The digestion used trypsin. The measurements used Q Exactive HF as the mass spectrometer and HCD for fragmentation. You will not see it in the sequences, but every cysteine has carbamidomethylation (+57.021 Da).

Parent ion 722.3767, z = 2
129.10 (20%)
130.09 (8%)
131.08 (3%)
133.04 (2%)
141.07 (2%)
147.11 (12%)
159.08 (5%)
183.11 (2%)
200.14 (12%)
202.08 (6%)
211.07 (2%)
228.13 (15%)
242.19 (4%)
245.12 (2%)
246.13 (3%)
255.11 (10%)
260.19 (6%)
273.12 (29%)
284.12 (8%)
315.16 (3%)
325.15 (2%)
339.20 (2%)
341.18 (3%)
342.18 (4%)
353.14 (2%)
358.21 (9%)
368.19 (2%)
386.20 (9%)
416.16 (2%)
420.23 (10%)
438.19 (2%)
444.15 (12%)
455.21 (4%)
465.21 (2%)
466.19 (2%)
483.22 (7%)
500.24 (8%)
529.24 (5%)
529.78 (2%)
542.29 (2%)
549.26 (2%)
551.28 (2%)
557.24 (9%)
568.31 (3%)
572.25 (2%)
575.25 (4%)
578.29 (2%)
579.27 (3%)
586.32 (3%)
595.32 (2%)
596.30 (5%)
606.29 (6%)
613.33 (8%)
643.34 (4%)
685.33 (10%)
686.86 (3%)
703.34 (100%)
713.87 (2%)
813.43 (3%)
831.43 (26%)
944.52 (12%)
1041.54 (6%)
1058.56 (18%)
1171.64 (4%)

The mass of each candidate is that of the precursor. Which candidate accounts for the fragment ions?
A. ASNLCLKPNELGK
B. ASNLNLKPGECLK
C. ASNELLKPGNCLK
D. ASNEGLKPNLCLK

Answer: B

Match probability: 0.90
Peak assignments: y_1-H2O (129.10); y_1-NH3 (130.09); a_2 (131.08); immonium C(cam) (133.04); b_2-H2O (141.07); y_1 (147.11); b_2 (159.08); int. NL-CO (200.14); int. SN (202.08); int. NL (228.13); y_2-H2O (242.19); a_3 (245.12); b_3-H2O (255.11); y_2 (260.19); b_3 (273.12); int. PGE (284.12); int. SNL (315.16); int. NLN (342.18); a_4 (358.21); b_4-H2O (368.19); b_4 (386.20); y_3 (420.23); int. PGEC (444.15); b_5-NH3 (483.22); b_5 (500.24); y_9^2 (529.78); y_4 (549.26); int. PGECL (557.24); y_10^2 (586.32); b_6-H2O (595.32); b_6-NH3 (596.30); y_5 (606.29); b_6 (613.33); y_11^2 (643.34); y_6-H2O (685.33); y_12^2 (686.86); y_6 (703.34); prec-NH3^2 (713.87); y_7-H2O (813.43); y_7 (831.43); y_8 (944.52); y_9-NH3 (1041.54); y_9 (1058.56); y_10 (1171.64)